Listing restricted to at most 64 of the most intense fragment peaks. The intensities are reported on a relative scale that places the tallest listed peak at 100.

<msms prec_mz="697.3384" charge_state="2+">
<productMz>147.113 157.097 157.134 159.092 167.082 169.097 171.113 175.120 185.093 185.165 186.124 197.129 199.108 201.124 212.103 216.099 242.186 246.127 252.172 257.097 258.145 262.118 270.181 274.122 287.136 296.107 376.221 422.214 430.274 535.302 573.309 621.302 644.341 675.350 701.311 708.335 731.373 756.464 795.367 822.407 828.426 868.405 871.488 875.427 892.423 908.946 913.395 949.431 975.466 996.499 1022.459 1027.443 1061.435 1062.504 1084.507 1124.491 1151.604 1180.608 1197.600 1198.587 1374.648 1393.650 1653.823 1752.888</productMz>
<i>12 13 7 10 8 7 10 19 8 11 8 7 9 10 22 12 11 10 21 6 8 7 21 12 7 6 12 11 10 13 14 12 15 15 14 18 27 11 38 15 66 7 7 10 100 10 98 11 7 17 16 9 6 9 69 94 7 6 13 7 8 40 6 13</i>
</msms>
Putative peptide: [+27.9949]-KIPNPDYFEDK [0.80]; K[+27.9949]IPNPDYFEDK [0.10]
Organism: Sordaria macrospora
Annotated peaks (best match): 147.113 y1 | 157.097 b1 | 242.186 a2 | 252.172 b2-H2O | 270.181 b2 | 675.350 b6-H2O | 701.311 y5 | 913.395 y7 | 1027.443 y8 | 1124.491 y9

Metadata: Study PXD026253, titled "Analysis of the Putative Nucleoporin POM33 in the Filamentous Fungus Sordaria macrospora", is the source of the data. The specimen is from Sordaria macrospora. Recorded for this sample: material: mycelium; medium: biomalt maize medium (BMM), liquid; time: 3 days growth; extract: anti-TagRFP-T pulldown, in-gel tryptic digest. The protease here was trypsin. Acquisition instrument: Q Exactive HF. Charge deconvolution was applied to those fragments whose charge was readable.